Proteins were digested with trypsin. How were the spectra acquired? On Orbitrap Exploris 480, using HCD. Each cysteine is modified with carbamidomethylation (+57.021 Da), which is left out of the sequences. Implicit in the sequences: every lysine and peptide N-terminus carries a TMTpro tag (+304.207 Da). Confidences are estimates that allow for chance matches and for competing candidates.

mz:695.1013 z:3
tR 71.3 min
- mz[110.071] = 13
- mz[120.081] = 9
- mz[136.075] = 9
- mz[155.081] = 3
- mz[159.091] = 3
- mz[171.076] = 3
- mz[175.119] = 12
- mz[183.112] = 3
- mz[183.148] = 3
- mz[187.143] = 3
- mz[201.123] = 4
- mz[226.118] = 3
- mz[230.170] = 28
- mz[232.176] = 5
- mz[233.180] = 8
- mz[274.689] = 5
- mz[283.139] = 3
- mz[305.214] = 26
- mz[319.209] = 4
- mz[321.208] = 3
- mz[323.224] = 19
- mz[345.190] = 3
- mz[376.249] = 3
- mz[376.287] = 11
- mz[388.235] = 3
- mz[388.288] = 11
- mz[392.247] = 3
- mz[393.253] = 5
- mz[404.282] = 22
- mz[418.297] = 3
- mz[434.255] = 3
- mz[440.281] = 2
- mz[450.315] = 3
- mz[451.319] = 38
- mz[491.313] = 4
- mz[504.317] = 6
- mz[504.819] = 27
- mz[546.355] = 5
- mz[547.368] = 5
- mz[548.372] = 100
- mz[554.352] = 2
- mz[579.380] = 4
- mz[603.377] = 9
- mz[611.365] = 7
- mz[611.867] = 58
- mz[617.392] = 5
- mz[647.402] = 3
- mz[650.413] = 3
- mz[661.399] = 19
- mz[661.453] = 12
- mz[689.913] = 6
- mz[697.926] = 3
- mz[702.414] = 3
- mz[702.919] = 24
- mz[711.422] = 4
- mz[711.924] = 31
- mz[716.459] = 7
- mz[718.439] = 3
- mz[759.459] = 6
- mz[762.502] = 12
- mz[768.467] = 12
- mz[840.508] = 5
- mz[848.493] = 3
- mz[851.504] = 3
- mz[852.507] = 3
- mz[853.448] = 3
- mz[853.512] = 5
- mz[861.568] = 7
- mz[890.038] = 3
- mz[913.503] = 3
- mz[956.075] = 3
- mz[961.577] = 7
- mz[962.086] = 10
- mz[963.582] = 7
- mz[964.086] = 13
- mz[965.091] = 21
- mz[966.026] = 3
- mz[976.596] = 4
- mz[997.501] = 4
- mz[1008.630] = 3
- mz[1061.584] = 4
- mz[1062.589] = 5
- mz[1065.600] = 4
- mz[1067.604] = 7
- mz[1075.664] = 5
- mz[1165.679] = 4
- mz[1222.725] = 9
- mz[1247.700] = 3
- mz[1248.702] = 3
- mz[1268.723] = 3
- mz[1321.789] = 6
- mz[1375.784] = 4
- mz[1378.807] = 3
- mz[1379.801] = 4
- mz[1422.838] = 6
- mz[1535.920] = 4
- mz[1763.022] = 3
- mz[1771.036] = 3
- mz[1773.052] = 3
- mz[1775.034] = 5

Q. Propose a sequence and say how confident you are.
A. VKGDVDVTLPK
Certainty: 99%

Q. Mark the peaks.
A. 183.112 [internal-VT-H2O], 201.123 [internal-VT], 274.689 [y2 2+], 305.214 [intact tag], 376.287 [a1], 404.282 [b1], 451.319 [y1], 504.819 [b4 2+], 548.372 [y2], 554.352 [b5 2+], 611.867 [b6 2+], 661.399 [b7 2+], 661.453 [y3], 702.919 [b8-H2O 2+], 711.924 [b8 2+], 759.459 [b9-H2O 2+], 762.502 [y4], 768.467 [b9 2+], 840.508 [y10 2+], 861.568 [y5], 976.596 [y6], 1008.630 [b4], 1075.664 [y7], 1222.725 [b6], 1247.700 [y9], 1248.702 [y9 iso1], 1321.789 [b7], 1422.838 [b8], 1535.920 [b9]

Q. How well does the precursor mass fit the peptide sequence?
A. m/z calculated: 695.1030. Resulting error: -2.4 ppm.